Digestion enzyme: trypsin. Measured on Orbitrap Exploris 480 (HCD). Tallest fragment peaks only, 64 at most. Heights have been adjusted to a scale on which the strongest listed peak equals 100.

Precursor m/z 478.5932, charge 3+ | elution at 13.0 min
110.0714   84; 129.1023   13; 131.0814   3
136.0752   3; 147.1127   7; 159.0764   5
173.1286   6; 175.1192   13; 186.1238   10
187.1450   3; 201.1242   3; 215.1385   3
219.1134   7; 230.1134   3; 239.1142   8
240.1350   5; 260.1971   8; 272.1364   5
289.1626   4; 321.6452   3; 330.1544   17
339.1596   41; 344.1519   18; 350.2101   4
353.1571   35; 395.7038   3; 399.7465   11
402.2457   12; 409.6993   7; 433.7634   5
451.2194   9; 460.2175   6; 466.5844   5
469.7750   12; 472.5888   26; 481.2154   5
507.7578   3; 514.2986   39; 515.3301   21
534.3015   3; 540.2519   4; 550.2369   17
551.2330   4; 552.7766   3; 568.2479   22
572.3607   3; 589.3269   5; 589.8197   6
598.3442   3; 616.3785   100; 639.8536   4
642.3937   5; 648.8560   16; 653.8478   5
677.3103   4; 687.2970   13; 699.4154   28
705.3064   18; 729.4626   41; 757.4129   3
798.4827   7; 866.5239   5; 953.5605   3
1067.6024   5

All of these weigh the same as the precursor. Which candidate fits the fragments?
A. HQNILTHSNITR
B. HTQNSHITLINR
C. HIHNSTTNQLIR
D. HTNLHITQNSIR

HTQNSHITLINR (B).

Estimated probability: 0.99
Peak labels: 110.0714 (imm. H) | 175.1192 (y1+) | 187.1450 (internal IT-CO) | 215.1385 (internal IT) | 230.1134 (internal TQ) | 239.1142 (b2+) | 272.1364 (y2-NH3+) | 289.1626 (y2+) | 344.1519 (b6-H2O++) | 353.1571 (b6++) | 402.2457 (y3+) | 409.6993 (b7++) | 433.7634 (y7++) | 451.2194 (b8-H2O++) | 472.5888 (parent-H2O+++) | 481.2154 (b4+) | 507.7578 (b9-H2O++) | 515.3301 (y4+) | 534.3015 (y9++) | 540.2519 (a5+) | 550.2369 (b5-H2O+) | 568.2479 (b5+) | 589.3269 (y10-H2O++) | 589.8197 (y10-NH3++) | 616.3785 (y5+) | 639.8536 (y11-H2O++) | 648.8560 (y11++) | 677.3103 (a6+) | 687.2970 (b6-H2O+) | 705.3064 (b6+) | 729.4626 (y6+) | 866.5239 (y7+) | 953.5605 (y8+) | 1067.6024 (y9+)